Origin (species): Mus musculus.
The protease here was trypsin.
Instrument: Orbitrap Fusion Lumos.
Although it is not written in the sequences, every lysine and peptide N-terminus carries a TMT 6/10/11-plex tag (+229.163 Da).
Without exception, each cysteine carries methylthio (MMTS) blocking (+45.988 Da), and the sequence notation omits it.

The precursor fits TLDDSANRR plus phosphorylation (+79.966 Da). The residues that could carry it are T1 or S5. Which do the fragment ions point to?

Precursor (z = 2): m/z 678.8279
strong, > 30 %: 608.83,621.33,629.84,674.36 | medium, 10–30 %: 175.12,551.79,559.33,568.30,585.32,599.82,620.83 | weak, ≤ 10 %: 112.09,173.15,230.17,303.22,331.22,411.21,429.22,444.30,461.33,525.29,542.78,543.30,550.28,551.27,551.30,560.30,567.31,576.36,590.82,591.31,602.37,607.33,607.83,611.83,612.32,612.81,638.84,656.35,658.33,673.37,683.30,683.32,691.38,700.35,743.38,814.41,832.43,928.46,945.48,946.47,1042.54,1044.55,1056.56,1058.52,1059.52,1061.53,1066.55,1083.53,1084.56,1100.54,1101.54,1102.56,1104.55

The ions b2 at 444.30, b3 at 559.33 and b4 at 674.36 fit S5 and not T1. The modification sits at S5, so the peptide is TLDDS(ph)ANRR.

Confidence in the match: 99%
Fragment matches:
p-H3PO4(2+)	629.84
b4	674.36
y1	175.12
y5-H3PO4	585.32
b3	559.33
b8-H3PO4	1084.56
y6-H3PO4	700.35
b1	331.22
whole tag	230.17
b8-H3PO4(2+)	542.78
b2	444.30
b7-H3PO4	928.46
b5-H3PO4	743.38
b4-H2O	656.35
b6-H3PO4	814.41
a1	303.22
y5	683.30
imm. R-NH3	112.09